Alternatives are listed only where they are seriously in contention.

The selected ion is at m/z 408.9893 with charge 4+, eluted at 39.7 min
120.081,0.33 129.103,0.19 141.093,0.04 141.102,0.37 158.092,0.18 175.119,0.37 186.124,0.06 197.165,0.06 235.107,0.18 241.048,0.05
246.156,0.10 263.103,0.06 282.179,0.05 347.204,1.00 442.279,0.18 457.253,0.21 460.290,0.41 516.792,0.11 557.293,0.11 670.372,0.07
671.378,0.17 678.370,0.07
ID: [Carbamidomethyl]-KIEEIKDFLLTAR 70%; or K[Carbamidomethyl]IEEIKDFLLTAR 10%
The peaks do not settle the modification site.
Measured neutral mass: 1631.928 Da
Ion assignments, taking the likeliest candidate:
imm. F: 120.08
b(2)-H2O²⁺: 141.10
y(1)-NH3: 158.09
y(1): 175.12
b(1): 186.12
DF-CO internal: 235.11
y(2): 246.16
DF internal: 263.10
b(2)-NH3: 282.18
y(3): 347.20
y(4)-H2O: 442.28
b(7)²⁺: 457.25
y(4): 460.29
b(4): 557.29
b(5): 670.37

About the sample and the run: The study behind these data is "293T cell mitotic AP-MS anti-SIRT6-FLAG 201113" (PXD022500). The origin of the sample is Homo sapiens. Paclitaxel-arrested 293T cells lysed, anti-FLAG immunoprecipitation, SDS-PAGE, in-gel tryptic digestion; nano-LC C18 120 min gradient, Q Exactive HF-X DDA, ion trap CID MS/MS; Sequest HT/Proteome Discoverer and SAINT scoring. Sample conditions: strain: HEK293T; material: cells; treatment: paclitaxel (mitotic arrest); time: mitosis; medium: DMEM with 10% fetal bovine serum; extract: anti-FLAG immunoprecipitation, in-gel digest. Proteolytic enzyme: trypsin. MS/MS fragmentation: HCD.